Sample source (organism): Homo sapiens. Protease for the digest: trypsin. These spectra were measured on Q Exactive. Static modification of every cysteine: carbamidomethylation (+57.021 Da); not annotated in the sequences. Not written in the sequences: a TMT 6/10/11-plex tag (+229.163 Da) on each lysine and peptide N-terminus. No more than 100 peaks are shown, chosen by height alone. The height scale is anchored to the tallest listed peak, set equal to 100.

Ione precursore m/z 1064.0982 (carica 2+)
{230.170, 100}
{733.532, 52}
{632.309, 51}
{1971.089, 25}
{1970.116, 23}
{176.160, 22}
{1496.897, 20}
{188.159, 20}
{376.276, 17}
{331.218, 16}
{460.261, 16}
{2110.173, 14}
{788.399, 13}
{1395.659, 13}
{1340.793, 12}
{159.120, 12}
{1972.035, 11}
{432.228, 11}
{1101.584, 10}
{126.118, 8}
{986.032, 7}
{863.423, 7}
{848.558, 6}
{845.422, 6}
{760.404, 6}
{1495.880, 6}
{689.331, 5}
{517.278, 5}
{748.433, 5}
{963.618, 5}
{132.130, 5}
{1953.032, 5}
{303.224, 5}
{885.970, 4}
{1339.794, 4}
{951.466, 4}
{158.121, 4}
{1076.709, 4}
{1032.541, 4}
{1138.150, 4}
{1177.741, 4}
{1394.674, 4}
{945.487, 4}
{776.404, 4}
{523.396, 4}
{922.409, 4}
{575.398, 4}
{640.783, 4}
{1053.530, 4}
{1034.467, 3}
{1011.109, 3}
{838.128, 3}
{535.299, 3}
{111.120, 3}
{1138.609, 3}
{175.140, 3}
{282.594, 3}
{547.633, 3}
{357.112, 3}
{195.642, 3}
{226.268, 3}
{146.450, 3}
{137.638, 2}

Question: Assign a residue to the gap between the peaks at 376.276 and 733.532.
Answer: gap=357.256; residue=lysine (K) with a TMT 6/10/11-plex tag; residue mass=357.258

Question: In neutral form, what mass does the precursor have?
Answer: That works out to 2126.182 Da: (m/z − 1.00728) × 2.

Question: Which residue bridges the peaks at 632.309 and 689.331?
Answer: A gap of 57.022 fits glycine (G), residue mass 57.021.

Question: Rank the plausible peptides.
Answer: TEGDGVYTLNDKK (confident, 99%)

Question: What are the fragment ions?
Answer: whole tag 230.170, y2 733.532, b4 632.309, y1 376.276, b1 331.218, b2 460.261, b6 788.399, tag reporter 126.118, y3 848.558, a6 760.404, y9 1495.880, b5 689.331, b3 517.278, a1 303.224, y7 1339.794, b7 951.466, b11 1394.674

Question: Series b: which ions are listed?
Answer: b1, b2, b3, b4, b5, b6, b7 and b11.